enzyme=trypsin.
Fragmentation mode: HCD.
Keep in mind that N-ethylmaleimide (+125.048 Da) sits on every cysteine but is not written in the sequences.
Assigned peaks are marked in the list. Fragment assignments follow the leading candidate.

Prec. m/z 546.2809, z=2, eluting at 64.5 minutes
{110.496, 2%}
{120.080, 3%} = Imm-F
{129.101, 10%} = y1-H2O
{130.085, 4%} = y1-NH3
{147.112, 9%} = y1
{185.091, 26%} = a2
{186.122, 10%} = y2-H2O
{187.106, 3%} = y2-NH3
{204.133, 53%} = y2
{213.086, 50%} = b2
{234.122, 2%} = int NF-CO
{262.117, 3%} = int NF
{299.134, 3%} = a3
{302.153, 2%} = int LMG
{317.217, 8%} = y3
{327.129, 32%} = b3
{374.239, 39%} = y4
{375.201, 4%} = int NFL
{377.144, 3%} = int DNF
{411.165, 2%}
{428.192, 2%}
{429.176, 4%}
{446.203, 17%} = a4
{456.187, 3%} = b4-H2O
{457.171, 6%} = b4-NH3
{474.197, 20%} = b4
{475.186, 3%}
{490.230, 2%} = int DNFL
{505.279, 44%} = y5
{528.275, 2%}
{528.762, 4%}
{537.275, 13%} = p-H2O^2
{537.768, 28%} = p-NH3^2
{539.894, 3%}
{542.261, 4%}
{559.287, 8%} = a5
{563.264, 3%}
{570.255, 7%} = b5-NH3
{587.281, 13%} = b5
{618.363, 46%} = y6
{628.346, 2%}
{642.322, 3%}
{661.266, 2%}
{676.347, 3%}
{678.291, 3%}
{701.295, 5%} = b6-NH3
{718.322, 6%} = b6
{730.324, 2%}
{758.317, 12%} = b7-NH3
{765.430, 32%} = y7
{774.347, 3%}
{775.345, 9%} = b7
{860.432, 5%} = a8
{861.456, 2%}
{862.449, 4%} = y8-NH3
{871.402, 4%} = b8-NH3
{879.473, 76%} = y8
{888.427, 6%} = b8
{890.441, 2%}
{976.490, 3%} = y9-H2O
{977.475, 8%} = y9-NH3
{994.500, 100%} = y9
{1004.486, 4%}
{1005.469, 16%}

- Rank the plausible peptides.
  PDNFLMGIGK (confidence 99%)

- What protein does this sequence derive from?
  non-specific serine/threonine protein kinase (RHTO0S_08e02432g, A0A061B0U4, Rhodotorula toruloides), residues 131 to 140 (shared; other genes: 3).